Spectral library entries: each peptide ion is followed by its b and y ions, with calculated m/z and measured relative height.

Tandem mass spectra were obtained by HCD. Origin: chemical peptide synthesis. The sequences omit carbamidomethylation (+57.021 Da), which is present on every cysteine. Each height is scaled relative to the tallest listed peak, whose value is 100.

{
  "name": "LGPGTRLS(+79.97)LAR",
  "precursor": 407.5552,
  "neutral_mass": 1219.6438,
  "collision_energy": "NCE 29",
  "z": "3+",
  "data": [
  {"MZ": 171.113, "int": 56, "ion": "b2"},
  {"MZ": 175.119, "int": 76, "ion": "y1"},
  {"MZ": 246.156, "int": 18, "ion": "y2"},
  {"MZ": 359.240, "int": 32, "ion": "y3"},
  {"MZ": 398.215, "int": 6, "ion": "y6++"},
  {"MZ": 448.739, "int": 18, "ion": "y7++"},
  {"MZ": 477.250, "int": 85, "ion": "y8++"},
  {"MZ": 525.776, "int": 53, "ion": "y9++"},
  {"MZ": 554.287, "int": 100, "ion": "y10++"},
  {"MZ": 582.336, "int": 6, "ion": "b6"}
]
}

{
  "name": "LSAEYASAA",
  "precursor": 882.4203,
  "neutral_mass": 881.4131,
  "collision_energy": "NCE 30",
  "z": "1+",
  "data": [
  {"MZ": 161.092, "int": 13, "ion": "y2"},
  {"MZ": 201.123, "int": 21, "ion": "b2"},
  {"MZ": 248.124, "int": 34, "ion": "y3"},
  {"MZ": 272.160, "int": 32, "ion": "b3"},
  {"MZ": 319.161, "int": 20, "ion": "y4"},
  {"MZ": 401.203, "int": 100, "ion": "b4"},
  {"MZ": 482.225, "int": 31, "ion": "y5"},
  {"MZ": 564.266, "int": 42, "ion": "b5"},
  {"MZ": 635.304, "int": 45, "ion": "b6"}
]
}

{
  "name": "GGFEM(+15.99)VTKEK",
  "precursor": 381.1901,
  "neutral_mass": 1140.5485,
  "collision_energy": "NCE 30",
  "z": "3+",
  "data": [
  {"MZ": 115.050, "int": 96, "ion": "b2"},
  {"MZ": 147.113, "int": 73, "ion": "y1"},
  {"MZ": 276.155, "int": 35, "ion": "y2"},
  {"MZ": 376.205, "int": 29, "ion": "y6++"},
  {"MZ": 404.250, "int": 49, "ion": "y3"},
  {"MZ": 440.726, "int": 92, "ion": "y7++"},
  {"MZ": 505.298, "int": 100, "ion": "y4"},
  {"MZ": 514.260, "int": 20, "ion": "y8++"},
  {"MZ": 604.366, "int": 89, "ion": "y5"},
  {"MZ": 751.402, "int": 47, "ion": "y6"},
  {"MZ": 880.444, "int": 24, "ion": "y7"}
]
}